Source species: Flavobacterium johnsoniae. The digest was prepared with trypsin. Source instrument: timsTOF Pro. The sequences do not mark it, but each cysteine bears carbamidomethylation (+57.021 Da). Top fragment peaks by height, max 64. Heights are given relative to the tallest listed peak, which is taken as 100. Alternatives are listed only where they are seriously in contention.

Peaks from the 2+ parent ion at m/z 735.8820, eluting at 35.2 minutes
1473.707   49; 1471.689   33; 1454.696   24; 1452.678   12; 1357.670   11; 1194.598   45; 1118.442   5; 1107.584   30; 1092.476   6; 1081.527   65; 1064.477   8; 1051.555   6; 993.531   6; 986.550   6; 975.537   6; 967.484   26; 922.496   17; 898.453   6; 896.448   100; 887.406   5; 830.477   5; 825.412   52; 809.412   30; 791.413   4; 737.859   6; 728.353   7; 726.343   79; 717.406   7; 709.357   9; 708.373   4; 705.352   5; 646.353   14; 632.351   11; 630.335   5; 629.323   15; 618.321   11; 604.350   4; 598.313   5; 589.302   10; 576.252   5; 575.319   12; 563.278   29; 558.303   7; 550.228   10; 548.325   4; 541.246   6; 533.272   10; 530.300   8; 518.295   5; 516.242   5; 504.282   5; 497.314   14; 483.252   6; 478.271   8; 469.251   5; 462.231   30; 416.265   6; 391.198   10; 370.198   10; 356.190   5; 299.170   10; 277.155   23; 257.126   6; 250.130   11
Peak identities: y4 at 462.231; y5 +T at 563.278; y6 +Y at 726.343; y7 +V at 825.412; y8 +A at 896.448; y9 +A at 967.484; y10 +N at 1081.527; y12 +YL at 1357.670; b2 +LY at 277.155; b4 +LN at 504.282; b5 +A at 575.319; b6 +A at 646.353; y11-17^2 at 589.302; NAA internal at 257.126; LNA internal at 299.170; NAAV internal at 356.190; YLN internal at 391.198
Likeliest peptide: LYLNAAVYTGTER
Estimated probability: 0.99
PTMs: none; Formula: C66H103N17O21; Mass error: -1.4 ppm; Intensity explained: 49%; Cleavages seen: 9 of 12; Protein: RagB/SusD domain protein (Fjoh_3126, A5FF76); Organism: Flavobacterium johnsoniae; Observed mass: 1469.749 Da
Likely co-fragmented peptide: NYSGGAITTEFGVR/2 at m/z 736.35, with b6 at 550.228; y6 at 708.373; y7 at 809.412; y8 at 922.496; y9 at 993.531; y11 at 1107.584